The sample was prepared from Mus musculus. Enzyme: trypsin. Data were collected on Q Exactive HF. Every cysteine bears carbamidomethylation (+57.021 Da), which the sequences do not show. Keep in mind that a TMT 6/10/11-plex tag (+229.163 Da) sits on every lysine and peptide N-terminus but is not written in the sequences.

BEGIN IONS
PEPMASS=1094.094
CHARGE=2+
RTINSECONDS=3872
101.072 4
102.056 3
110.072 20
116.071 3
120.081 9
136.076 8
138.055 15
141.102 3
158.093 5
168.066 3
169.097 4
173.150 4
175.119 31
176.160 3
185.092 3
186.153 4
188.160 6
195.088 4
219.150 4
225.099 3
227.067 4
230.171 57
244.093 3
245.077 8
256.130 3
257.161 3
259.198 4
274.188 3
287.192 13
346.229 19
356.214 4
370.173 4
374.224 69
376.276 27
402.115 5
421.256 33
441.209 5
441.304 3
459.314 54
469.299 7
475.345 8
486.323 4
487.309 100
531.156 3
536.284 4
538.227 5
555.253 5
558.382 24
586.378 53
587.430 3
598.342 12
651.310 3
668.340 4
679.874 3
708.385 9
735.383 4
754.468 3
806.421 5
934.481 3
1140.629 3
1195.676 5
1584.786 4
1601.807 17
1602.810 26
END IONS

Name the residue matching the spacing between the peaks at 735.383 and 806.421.
Gap of 71.038 observed, consistent with residue mass 71.037 for alanine (A).

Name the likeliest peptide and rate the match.
GSLVPASNANLQAAQDFVR
Est. probability: 99%

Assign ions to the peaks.
| m/z | ion |
|---|---|
| 101.072 | immonium Q |
| 120.081 | immonium F |
| 141.102 | int(PA-CO) |
| 158.093 | y1-NH3 |
| 169.097 | int(PA) |
| 175.119 | y1 |
| 230.171 | cleaved tag |
| 244.093 | int(QD) |
| 256.130 | int(PAS) |
| 257.161 | y2-NH3 |
| 259.198 | a1 |
| 274.188 | y2 |
| 287.192 | b1 |
| 346.229 | a2 |
| 356.214 | b2-H2O |
| 370.173 | int(PASN) |
| 374.224 | b2 |
| 421.256 | y3 |
| 441.209 | int(PASNA) |
| 459.314 | a3 |
| 469.299 | b3-H2O |
| 487.309 | b3 |
| 536.284 | y4 |
| 555.253 | int(PASNAN) |
| 558.382 | a4 |
| 586.378 | b4 |
| 735.383 | y6 |
| 754.468 | b6 |
| 806.421 | y7 |
| 934.481 | y8 |
| 1140.629 | b10 |
| 1584.786 | y15-NH3 |
| 1601.807 | y15 |
| 1602.810 | y15 13C |

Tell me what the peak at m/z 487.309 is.
Assignment for m/z 487.309: b3, i.e. the first 3 residues (GSL), charge 1+.

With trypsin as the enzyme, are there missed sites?
Zero missed sites.

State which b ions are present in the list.
b1, b2, b3, b4, b6 and b10.

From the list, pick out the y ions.
y1, y2, y3, y4, y6, y7, y8 and y15.